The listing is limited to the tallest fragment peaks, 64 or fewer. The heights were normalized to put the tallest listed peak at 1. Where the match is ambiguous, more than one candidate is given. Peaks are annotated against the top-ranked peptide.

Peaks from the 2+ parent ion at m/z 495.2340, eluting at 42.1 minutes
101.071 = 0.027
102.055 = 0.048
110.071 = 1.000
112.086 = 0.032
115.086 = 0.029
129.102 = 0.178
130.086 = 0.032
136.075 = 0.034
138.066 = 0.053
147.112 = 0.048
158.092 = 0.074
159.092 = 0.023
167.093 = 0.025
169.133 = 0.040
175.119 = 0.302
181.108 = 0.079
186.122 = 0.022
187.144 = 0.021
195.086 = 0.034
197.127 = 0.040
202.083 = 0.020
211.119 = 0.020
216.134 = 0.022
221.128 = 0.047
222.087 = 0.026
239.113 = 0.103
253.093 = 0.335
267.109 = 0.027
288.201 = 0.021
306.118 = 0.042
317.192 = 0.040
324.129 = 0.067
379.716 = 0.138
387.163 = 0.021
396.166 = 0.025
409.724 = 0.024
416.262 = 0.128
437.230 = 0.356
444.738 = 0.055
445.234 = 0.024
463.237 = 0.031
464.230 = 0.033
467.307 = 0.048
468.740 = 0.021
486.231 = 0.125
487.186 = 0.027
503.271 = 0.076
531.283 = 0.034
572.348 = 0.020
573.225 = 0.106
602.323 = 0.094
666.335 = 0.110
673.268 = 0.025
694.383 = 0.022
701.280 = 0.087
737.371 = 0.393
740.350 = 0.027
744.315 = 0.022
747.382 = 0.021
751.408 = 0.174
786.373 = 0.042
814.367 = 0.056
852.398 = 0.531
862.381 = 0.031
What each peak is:
mz,ion
175.119,y(1) +R
317.192,y(3) +AA
503.271,y(4) +W
666.335,y(5) +Y
737.371,y(6) +A
852.398,y(7) +D
253.093,b(2) +HD
324.129,b(3) +A
673.268,b(5) +YW
744.315,b(6) +A
158.092,y(1)-NH3
306.118,b(3)-H2O
486.231,p-H2O^2+
110.071,imm H
112.086,imm R-NH3
136.075,imm Y
159.092,imm W
Putative IDs: {"HDAYWAAR": "99%"}
PTMs: none
Elemental formula: C45H60N14O12
Mass error: +2.0 ppm
Cleavages seen: 7 of 7
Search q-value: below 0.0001
Observed mass: 988.453 Da
Stretches of unproven order: none

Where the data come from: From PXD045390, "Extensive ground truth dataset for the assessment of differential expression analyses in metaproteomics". The peptides come from proteins digested with trypsin. The fragmentation method was HCD, and the measurements were made on Orbitrap Exploris 480.